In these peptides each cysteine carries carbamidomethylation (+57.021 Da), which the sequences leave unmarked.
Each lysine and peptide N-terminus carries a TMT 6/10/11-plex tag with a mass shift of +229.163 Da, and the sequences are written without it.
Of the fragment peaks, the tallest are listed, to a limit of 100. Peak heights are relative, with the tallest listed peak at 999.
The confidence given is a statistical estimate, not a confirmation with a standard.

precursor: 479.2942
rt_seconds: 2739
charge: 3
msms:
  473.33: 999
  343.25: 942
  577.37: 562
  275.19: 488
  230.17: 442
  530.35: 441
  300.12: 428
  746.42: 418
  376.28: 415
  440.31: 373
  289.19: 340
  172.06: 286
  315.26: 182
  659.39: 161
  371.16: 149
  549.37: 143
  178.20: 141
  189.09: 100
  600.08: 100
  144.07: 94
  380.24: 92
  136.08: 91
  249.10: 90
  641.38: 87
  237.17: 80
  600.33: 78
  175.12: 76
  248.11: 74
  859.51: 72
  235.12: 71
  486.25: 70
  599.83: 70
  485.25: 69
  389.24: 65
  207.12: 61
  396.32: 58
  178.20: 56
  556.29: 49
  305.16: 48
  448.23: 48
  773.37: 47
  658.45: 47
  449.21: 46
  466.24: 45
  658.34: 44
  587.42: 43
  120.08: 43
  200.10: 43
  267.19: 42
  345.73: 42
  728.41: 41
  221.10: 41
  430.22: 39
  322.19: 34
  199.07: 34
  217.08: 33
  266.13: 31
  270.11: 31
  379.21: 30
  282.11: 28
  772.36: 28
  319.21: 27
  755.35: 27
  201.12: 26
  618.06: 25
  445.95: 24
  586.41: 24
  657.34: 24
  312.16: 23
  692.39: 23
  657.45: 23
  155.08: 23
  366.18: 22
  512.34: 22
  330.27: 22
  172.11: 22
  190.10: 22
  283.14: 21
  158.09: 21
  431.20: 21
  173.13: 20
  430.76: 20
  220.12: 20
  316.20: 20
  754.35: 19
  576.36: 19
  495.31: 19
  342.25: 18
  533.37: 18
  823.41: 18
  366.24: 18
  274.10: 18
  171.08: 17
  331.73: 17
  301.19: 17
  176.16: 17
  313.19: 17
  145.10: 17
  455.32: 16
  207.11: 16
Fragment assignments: 376.28 y(1) +K, 473.33 y(2) +P, 237.17 y(2)++, 530.35 y(3) +G, 659.39 y(4) +E, 746.42 y(5) +S, 859.51 y(6) +L, 343.25 b(1) +I, 440.31 b(2) +P, 577.37 b(3) +H, 289.19 b(3)++, 345.73 b(4)++ +L, 389.24 b(5)++ +S, 455.32 y(2)-H2O, 512.34 y(3)-H2O, 641.38 y(4)-H2O, 728.41 y(5)-H2O, 380.24 b(5)-H2O++, 315.26 a(1), 549.37 a(3), 155.08 internal GP, 173.13 internal LS-CO, 189.09 internal SE-CO, 199.07 internal SE-H2O, 201.12 internal LS, 207.12 internal PH-CO, 217.08 internal SE, 235.12 internal PH, 274.10 internal SEG, 371.16 internal SEGP, 230.17 tag ion
Top hit: IPHLSEGPK (0.99)
Theoretical neutral mass: 1434.8600 Da
Mass error: +0.5 ppm
Intensity explained: 63%
Cleavages seen: 8 of 8
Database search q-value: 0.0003
Protein: Acyl-CoA-binding domain-containing protein 5 (Acbd5, Q5XG73)
Protein positions: 391-399
Taxon: Mus musculus
Measured neutral mass: 1434.861 Da
Residues the ladder does not order: none

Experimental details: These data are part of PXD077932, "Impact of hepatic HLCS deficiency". Sample origin: Mus musculus. Sample conditions: run type: fraction series; material: liver; genotype: Hlcs floxed; time: 24 h fasted; tmt mix: eGFP-injected control and iCre-injected Hlcs liver knockout; fraction: 9. Digestion of the proteins employed trypsin. The fragmentation method was HCD, and the measurements were made on Orbitrap Fusion Lumos.